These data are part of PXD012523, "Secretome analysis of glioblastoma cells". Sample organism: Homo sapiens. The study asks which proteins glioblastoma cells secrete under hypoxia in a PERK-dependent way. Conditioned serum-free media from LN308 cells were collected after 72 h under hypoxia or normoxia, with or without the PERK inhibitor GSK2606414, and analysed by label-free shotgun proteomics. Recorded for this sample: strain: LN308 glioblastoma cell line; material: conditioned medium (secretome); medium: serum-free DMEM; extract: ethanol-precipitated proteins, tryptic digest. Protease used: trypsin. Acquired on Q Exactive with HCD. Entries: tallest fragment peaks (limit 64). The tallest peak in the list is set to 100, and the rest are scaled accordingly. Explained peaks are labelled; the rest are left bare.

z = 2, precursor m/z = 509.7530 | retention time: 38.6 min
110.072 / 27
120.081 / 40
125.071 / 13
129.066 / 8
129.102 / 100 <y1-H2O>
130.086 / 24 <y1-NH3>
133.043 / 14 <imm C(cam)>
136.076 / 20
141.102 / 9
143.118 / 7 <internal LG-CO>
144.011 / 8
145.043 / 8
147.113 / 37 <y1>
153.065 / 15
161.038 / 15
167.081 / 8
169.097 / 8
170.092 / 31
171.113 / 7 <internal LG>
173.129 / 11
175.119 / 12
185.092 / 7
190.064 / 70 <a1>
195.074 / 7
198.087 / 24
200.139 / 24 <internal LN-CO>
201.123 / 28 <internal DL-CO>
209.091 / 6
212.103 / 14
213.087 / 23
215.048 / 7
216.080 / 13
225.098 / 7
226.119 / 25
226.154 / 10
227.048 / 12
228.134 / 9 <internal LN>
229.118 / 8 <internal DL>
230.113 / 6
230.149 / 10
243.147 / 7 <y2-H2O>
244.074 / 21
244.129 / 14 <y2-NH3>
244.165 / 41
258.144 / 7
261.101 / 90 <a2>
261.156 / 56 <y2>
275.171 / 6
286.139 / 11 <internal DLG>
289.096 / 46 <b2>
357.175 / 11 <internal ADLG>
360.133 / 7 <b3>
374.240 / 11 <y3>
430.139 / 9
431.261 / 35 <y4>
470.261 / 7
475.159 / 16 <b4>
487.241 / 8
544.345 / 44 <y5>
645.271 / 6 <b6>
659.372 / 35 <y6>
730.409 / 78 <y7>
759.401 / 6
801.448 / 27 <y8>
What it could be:
* (+57.02)-C(+57.02)AADLGLNK | moderate
Observed mass: 1017.491 Da